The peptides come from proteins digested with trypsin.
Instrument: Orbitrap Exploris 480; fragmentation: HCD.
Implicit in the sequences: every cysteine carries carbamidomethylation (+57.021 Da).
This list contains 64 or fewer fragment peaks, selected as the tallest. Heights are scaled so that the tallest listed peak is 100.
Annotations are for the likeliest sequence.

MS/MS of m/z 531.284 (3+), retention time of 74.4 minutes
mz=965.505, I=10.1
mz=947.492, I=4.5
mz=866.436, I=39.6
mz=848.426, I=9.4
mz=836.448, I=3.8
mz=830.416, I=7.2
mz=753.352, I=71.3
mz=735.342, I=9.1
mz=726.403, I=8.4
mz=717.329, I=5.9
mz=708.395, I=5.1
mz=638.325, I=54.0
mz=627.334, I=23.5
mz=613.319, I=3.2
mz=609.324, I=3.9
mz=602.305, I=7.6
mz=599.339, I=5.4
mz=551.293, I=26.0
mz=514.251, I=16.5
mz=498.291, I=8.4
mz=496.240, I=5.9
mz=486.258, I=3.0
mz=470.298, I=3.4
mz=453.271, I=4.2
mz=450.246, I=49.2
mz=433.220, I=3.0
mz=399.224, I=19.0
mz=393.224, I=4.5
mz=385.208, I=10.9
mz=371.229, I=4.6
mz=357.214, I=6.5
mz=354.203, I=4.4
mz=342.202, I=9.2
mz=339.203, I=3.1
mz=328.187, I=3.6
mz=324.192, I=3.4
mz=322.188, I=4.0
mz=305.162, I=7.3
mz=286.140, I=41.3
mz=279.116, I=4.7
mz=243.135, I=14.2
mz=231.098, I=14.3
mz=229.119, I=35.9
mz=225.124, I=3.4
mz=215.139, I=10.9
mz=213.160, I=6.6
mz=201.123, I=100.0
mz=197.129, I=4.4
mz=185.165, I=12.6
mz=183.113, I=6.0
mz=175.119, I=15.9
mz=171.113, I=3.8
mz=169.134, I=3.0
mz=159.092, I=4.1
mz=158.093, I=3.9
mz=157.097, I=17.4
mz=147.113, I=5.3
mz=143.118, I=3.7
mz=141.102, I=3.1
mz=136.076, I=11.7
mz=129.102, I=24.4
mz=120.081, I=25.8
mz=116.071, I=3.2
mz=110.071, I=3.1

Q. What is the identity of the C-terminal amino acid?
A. Arginine (R).

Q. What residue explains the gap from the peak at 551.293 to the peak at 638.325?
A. The gap is 87.032, which matches serine (S), residue mass 87.032.

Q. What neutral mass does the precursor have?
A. 1590.830 Da, which is the difference m/z − 1.00728 multiplied by 3.

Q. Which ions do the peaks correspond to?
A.
120.081,imm F
129.102,int GV-CO
143.118,int LG-CO
157.097,int GV
158.093,y1-NH3
171.113,int LG
175.119,y1
185.165,int LV-CO
201.123,a2
213.160,int LV
215.139,int EL-CO
225.124,int EL-H2O
229.119,b2
243.135,int EL
286.140,b3
305.162,y2-NH3
322.188,y2
324.192,int VEL-H2O
328.187,int VID
342.202,int VEL
357.214,a4
385.208,b4
393.224,y3
399.224,int LGVE
433.220,y4-NH3
450.246,y4
486.258,a5
496.240,b5-H2O
514.251,b5
551.293,y5
599.339,a6
609.324,b6-H2O
627.334,b6
638.325,y6
708.395,b7-H2O
726.403,b7
735.342,y7-H2O
753.352,y7
848.426,y8-H2O
866.436,y8
947.492,y9-H2O
965.505,y9

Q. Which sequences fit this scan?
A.
- DLGVELVIDSTGAFR (99%)